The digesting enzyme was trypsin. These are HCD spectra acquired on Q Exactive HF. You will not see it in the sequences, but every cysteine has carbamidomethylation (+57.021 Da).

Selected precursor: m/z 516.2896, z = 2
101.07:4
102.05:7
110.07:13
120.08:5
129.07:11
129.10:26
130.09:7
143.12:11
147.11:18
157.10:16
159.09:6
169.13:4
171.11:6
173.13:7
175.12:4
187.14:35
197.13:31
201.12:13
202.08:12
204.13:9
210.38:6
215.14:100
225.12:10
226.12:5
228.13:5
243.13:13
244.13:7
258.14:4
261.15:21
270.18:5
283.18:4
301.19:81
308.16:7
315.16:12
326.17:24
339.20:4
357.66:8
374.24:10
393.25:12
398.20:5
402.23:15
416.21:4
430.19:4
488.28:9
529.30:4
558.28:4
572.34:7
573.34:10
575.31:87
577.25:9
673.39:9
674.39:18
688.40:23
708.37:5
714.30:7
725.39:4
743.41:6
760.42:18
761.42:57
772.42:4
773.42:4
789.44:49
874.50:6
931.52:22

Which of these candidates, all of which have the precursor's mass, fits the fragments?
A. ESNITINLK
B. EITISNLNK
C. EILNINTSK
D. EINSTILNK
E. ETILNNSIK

B. Counting the matched b and y ions gives 2 for A, 8 for B, 4 for C, 5 for D and 3 for E.

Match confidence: very high
Peaks accounted for: a(1) 102.05 | y(1)-H2O 129.10 | y(1)-NH3 130.09 | y(1) 147.11 | internal-IS-CO 173.13 | internal-IS 201.12 | internal-SN 202.08 | a(2) 215.14 | b(2)-H2O 225.12 | internal-NL 228.13 | b(2) 243.13 | y(2)-NH3 244.13 | y(2) 261.15 | internal-ISN 315.16 | b(3)-H2O 326.17 | y(3) 374.24 | internal-TISN 416.21 | y(4) 488.28 | y(5)-NH3 558.28 | y(5) 575.31 | y(6) 688.40 | y(7)-NH3 772.42 | y(7) 789.44